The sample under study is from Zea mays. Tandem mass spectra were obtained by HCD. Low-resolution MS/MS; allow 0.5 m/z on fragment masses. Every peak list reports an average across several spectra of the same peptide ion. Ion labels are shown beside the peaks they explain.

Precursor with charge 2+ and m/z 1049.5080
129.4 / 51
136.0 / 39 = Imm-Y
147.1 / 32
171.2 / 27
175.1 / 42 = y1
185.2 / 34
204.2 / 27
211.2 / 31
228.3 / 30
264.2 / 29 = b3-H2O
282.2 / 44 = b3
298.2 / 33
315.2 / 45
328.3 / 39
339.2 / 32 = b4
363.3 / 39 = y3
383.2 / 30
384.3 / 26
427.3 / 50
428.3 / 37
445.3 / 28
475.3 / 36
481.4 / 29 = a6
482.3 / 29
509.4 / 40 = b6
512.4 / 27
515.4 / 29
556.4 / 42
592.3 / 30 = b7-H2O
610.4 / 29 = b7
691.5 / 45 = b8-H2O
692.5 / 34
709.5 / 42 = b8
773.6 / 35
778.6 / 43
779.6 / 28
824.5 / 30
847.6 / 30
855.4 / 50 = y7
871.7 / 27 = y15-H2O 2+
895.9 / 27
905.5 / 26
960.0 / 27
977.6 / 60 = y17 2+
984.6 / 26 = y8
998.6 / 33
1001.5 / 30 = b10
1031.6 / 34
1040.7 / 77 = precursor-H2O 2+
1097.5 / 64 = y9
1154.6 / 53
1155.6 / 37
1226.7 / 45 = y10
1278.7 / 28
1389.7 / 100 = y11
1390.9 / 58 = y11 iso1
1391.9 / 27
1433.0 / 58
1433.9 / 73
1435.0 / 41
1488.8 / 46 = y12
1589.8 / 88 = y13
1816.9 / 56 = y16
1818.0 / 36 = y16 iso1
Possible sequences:
1) SGHGGLTVYEIEYTLDSTR (99%)
Formula: C91H140N24O33; Calculated mass: 2097.0015 Da; Cleavages seen: 12 of 18; Order taken from the database: S1-G2, G5-L6, Y13-D16, S17-T18